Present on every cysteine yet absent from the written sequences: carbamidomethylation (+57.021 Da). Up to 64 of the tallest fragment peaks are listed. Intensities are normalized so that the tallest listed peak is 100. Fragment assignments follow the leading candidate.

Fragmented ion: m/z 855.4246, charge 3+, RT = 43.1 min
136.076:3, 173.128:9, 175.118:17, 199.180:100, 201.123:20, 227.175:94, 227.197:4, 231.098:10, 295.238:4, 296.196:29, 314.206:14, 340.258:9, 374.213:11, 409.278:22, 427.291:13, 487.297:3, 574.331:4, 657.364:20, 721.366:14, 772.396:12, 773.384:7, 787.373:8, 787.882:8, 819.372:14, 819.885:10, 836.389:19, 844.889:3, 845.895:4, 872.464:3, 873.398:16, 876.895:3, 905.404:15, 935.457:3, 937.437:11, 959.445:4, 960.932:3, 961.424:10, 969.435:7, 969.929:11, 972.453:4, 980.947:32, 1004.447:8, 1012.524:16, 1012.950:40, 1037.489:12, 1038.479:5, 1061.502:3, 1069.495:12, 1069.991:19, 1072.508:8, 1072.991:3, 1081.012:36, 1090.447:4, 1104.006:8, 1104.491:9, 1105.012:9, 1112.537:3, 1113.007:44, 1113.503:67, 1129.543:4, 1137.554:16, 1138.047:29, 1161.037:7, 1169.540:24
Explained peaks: 175.118 y1, 374.213 y3, 487.297 y4, 574.331 y5, 721.366 y6, 836.389 y7, 935.457 y8, 819.372 y14++, 876.895 y15++, 905.404 y16++, 969.435 y17++, 1012.950 y18++, 1069.495 y19++, 1113.007 y20++, 1169.540 y21++, 227.175 b2, 340.258 b3, 427.291 b4, 657.364 y6-CH4SO, 772.396 y7-CH4SO, 844.889 y15-CH4SO++, 937.437 y17-CH4SO++, 960.932 y17-NH3++, 980.947 y18-CH4SO++, 1004.447 y18-NH3++, 1037.489 y19-CH4SO++, 1081.012 y20-CH4SO++, 1104.006 y20-H2O++, 1104.491 y20-NH3++, 1137.554 y21-CH4SO++, 1161.037 y21-NH3++, 409.278 b4-H2O, 199.180 a2, 173.128 internal-IS-CO, 201.123 internal-IS, 296.196 internal-LIS-H2O, 314.206 internal-LIS, 969.929 y17++ M+1, 1069.991 y19++ M+1, 1113.503 y20++ M+1, 1138.047 y21-CH4SO++ M+1
Proposed sequence: LLISLSQGN(+0.98)RDESTNVDM(+15.99)SLAQR
Chance of being right: 85%
Not ruled out: LLISLSQGNRDESTN(+0.98)VDM(+15.99)SLAQR (10%)
PTMs: deamidation on N9 and oxidation on M18
Elemental formula: C104H178N32O41S
Backbone bonds with an ion: 15 of 22
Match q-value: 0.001
Species: Homo sapiens
Measured neutral mass: 2563.252 Da

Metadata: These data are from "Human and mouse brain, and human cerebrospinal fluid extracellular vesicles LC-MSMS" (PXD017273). Species listed for the study: Homo sapiens and Mus musculus. Conditions of this sample: material: cerebrospinal fluid extracellular vesicles; extract: phosphatidylserine affinity capture (MagCapture), in-gel digestion. The protease here was trypsin. For these measurements the instrument was Q Exactive HF and fragmentation was done by HCD.